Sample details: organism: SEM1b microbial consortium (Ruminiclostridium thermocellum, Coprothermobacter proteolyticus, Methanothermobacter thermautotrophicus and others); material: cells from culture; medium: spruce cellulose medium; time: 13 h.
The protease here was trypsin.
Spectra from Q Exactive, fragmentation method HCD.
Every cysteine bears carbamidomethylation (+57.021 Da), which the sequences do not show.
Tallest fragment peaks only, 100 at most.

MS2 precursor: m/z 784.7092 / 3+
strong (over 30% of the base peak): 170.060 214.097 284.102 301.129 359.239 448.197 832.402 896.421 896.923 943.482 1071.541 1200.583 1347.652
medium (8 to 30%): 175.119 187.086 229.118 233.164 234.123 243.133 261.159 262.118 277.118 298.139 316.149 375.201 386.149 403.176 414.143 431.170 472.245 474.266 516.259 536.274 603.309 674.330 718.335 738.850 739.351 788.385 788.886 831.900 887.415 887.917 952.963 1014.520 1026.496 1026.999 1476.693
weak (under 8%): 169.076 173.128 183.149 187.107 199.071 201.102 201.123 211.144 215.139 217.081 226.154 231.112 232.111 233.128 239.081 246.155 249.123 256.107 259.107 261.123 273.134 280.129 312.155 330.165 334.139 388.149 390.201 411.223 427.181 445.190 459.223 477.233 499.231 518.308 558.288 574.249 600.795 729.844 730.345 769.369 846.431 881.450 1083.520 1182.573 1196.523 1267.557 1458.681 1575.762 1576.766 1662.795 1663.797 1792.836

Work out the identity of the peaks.
y8+ (943.482), b2-NH3+ (284.102), b2+ (301.129), y10+ (1071.541), y16++ isotope (896.923), y3+ (359.239), y16++ (896.421), y12+ (1347.652), y15++ isotope (832.402), y11+ (1200.583), b3+ (448.197), y5+ (603.309), FI-CO internal (233.164), y15++ (831.900), y13+ (1476.693), y18++ isotope (1026.999), y13++ isotope (739.351), y8++ (472.245), y12++ (674.330), y6+ (718.335), y13++ (738.850), y17++ (952.963), b3-NH3+ (431.170), ESV-H2O internal (298.139), y1+ (175.119), FI internal (261.159), ESV internal (316.149), y9+ (1014.520), y18++ (1026.496), y14++ isotope (788.886), y16-NH3++ (887.917), y10++ (536.274), EF internal (277.118), NF internal (262.118), IE internal (243.133), NF-CO internal (234.123), y14++ (788.385), y16-H2O++ (887.415), y4+ (474.266), VE internal (229.118), NFI internal (375.201), VE-CO internal (201.123), SV internal (187.107), IES internal (330.165), FEG internal (334.139), y15+ isotope (1663.797), EF-CO internal (249.123), PK internal (226.154), y11-H2O+ (1182.573), y11++ (600.795), y7+ (846.431), IES-H2O internal (312.155), FIE internal (390.201), ESVE internal (445.190), ES-H2O internal (199.071), y15+ (1662.795), ES internal (217.081), IE-CO internal (215.139), EF-H2O internal (259.107), y13-H2O++ isotope (730.345), y19++ (1083.520), y14+ isotope (1576.766), y13-H2O+ (1458.681), y13-H2O++ (729.844), FIES internal (477.233), y14+ (1575.762), a2+ (273.134), y2+ (246.155)

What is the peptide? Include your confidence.
1. WNFIESVEFEGAPKDEDLAR (confidence 99%)

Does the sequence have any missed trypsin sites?
The number of missed sites is 1: after K14.

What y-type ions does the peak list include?
y1, y2, y3, y4, y5, y6, y7, y8, y9, y10, y11, y12, y13, y14, y15, y16, y17, y18 and y19.